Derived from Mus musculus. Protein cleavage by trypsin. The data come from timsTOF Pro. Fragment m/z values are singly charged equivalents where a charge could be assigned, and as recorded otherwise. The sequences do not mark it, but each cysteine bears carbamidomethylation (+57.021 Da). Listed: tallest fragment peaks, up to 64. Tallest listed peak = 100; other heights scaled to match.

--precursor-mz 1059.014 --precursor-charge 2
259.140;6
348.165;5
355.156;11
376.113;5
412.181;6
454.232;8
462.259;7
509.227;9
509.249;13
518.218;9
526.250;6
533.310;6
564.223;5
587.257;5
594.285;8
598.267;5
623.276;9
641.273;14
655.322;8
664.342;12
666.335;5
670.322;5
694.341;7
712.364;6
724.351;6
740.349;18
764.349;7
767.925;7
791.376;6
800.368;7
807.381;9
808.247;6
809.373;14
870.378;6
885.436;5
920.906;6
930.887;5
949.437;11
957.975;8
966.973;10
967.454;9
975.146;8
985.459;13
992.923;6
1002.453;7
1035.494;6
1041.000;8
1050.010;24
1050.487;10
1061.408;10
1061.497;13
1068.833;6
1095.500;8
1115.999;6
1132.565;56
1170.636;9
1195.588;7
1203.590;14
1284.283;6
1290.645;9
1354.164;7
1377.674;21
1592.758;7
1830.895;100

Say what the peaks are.
462.259 -> y4, 533.310 -> y5, 664.342 -> y6, 1035.494 -> y9, 1132.565 -> y10, 1203.590 -> y11, 1290.645 -> y12, 1377.674 -> y13, 1830.895 -> y18, 740.349 -> b8, 985.459 -> b11, 1195.588 -> b13, 957.975 -> y19-17^2, 509.227 -> b6-17, 623.276 -> b7-18, 809.373 -> b9-18, 967.454 -> b11-18, 259.140 -> a3, 712.364 -> a8, 1050.010 -> parent-18^2, 1050.487 -> parent-17^2

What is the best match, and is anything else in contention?
#1 ANTPAADVSSAPLEEMASSLR (0.99)

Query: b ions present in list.
b8, b11 and b13.